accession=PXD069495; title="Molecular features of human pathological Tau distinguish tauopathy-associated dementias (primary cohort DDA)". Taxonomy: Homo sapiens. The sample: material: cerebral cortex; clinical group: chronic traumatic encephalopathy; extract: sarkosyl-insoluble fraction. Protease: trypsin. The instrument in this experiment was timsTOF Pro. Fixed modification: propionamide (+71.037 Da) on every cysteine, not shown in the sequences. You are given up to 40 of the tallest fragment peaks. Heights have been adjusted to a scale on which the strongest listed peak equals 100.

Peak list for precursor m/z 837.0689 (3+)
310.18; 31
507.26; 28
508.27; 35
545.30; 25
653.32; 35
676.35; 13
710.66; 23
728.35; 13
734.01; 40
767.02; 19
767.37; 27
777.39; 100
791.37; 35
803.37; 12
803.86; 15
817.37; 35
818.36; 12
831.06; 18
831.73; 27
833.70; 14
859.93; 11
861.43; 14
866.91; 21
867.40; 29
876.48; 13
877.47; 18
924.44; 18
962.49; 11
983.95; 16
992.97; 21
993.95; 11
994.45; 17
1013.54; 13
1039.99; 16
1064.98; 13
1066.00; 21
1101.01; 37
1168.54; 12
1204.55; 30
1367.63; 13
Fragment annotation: 545.30 y(4), 676.35 y(5), 777.39 y(6), 507.26 y(8)++, 653.32 y(10)++, 803.37 y(13)++, 924.44 y(15)++, 992.97 y(16)++, 1064.98 y(18)++, 734.01 y(19)+++, 310.18 b(3), 791.37 b(8), 1204.55 b(12), 1367.63 b(13), 817.37 b(15)++, 866.91 b(16)++, 983.95 y(16)-H2O++, 831.06 p-H2O+++
Call: [-18.0106]-EVVAGSHELGQDYEHVTMLQER
Posterior probability: 0.70
Observed mass: 2508.185 Da